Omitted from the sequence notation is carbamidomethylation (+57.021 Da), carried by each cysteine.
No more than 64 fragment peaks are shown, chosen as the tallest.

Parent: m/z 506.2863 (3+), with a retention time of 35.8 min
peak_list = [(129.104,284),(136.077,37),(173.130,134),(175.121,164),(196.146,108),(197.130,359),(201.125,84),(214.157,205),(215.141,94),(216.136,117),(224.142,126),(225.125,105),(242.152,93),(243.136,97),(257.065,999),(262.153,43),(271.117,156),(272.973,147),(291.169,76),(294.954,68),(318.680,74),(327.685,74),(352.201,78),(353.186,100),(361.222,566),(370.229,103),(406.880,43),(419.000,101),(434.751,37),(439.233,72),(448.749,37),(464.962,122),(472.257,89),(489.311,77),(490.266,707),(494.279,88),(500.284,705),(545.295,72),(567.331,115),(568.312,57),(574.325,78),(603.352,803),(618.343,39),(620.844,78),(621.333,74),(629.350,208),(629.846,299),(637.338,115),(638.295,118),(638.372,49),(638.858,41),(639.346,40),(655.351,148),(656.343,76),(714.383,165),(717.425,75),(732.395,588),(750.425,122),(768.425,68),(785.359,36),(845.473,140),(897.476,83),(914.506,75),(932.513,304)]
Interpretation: QLQSKSIELESVR
Est. probability: 99%
Could also be: none found
PTMs: none
Chemical formula: C64H113N19O23
Monoisotopic mass: 1515.8257 Da
Mass error: +7.5 ppm
Cleavages seen: 9 of 12
Protein's organism: Homo sapiens
Precursor neutral mass: 1515.837 Da
Peak annotations: 175.121 (y1), 361.222 (y3), 490.266 (y4), 603.352 (y5), 732.395 (y6), 845.473 (y7), 932.513 (y8), 574.325 (y10^2+), 242.152 (b2), 914.506 (b8), 472.257 (y4-H2O), 714.383 (y6-H2O), 629.350 (y11-H2O^2+), 629.846 (y11-NH3^2+), 224.142 (b2-H2O), 225.125 (b2-NH3), 352.201 (b3-H2O), 353.186 (b3-NH3), 439.233 (b4-H2O), 567.331 (b5-H2O), 568.312 (b5-NH3), 655.351 (b6-NH3), 327.685 (b6-H2O^2+), 768.425 (b7-NH3), 897.476 (b8-NH3), 448.749 (b8-H2O^2+), 214.157 (a2), 500.284 (precursor-H2O^3+), 173.130 (internal SI-CO), 201.125 (internal SI), 215.141 (internal IE-CO), 216.136 (internal SK), 243.136 (internal IE)

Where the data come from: Origin (species): Homo sapiens. Digestion protease: trypsin. Ions fragmented via HCD.